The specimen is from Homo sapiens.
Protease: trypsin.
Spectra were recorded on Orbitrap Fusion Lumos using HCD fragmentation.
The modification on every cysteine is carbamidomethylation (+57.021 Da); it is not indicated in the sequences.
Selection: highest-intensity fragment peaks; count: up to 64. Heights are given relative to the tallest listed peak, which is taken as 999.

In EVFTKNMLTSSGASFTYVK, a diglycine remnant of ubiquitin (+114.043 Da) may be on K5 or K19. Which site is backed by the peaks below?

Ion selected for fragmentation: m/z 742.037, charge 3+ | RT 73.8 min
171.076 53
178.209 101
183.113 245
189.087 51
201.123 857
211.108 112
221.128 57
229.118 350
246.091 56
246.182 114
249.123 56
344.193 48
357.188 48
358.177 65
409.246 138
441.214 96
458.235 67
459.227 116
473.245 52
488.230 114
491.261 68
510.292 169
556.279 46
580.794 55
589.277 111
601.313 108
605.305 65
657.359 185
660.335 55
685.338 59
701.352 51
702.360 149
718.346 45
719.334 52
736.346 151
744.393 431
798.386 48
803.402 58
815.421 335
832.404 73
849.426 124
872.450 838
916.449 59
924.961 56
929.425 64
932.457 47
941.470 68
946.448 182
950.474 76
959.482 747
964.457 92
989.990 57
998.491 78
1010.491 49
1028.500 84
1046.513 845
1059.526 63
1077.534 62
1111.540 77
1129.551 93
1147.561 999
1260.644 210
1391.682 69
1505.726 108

So it is K5: EVFTK[+114.0429]NMLTSSGASFTYVK. The ion evidence from y8 at 872.450, y9 at 959.482 and y11 at 1147.561 matches a modified K5 and not a modification on K19.

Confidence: high, 99%
Fragment annotation: 171.076 [int TS-H2O], 189.087 [int TS], 201.123 [a2], 211.108 [b2-H2O], 221.128 [int FT-CO], 229.118 [b2], 246.091 [int NM], 246.182 [y2], 249.123 [int FT], 344.193 [int TK[+114.0429]], 357.188 [int K[+114.0429]N], 358.177 [b3-H2O], 409.246 [y3], 458.235 [int TK[+114.0429]N], 459.227 [b4-H2O], 488.230 [int K[+114.0429]NM], 491.261 [int FTK[+114.0429]], 510.292 [y4], 580.794 [b9-H2O^2], 589.277 [int TK[+114.0429]NM], 601.313 [int K[+114.0429]NML], 605.305 [int FTK[+114.0429]N], 657.359 [y5], 744.393 [y6], 815.421 [y7], 872.450 [y8], 916.449 [y16-NH3^2], 924.961 [y16^2], 941.470 [y9-H2O], 946.448 [b7-H2O], 959.482 [y9], 964.457 [b7], 989.990 [y17-NH3^2], 998.491 [y17^2], 1028.500 [y10-H2O], 1046.513 [y10], 1059.526 [b8-H2O], 1077.534 [b8], 1129.551 [y11-H2O], 1147.561 [y11], 1260.644 [y12], 1391.682 [y13], 1505.726 [y14]